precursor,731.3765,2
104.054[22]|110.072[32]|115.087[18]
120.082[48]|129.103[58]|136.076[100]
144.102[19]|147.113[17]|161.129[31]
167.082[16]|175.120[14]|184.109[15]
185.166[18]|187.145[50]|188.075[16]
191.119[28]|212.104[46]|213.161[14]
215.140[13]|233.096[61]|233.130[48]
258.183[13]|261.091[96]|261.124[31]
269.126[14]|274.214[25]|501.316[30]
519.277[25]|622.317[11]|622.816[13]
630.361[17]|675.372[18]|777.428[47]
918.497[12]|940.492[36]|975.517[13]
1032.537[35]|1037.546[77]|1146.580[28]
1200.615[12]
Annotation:
129.103,y1-H2O
120.082,immonium F
1032.537,y11
191.119,a2
1146.580,y12
675.372,y6
147.113,y1
975.517,y10
622.816,y13++ isotope
918.497,y9
622.317,y13++
Shortlist:
#1 AFPNGGGSVNSAE(me)IK, probability 30%
#2 AFPNGGGSVNSAEIK(me), probability 20%
The peaks do not settle the modification site.
Observed mass: 1460.738 Da

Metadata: Species listed for the study: Candidatus Kuenenia stuttgartensis and Candidatus Brocadia sapporoensis. Bead-beating lysis, TCA precipitation, reduction/alkylation, trypsin digestion, HLB desalting, optional ZIC glycopeptide enrichment or in-gel digestion; nanoLC C18 on Q Exactive Plus, DDA top10 (MS2 17K or 140K resolution). Experimental condition: material: enrichment culture biomass. Proteins were subjected to digestion with trypsin. Fragmentation = HCD.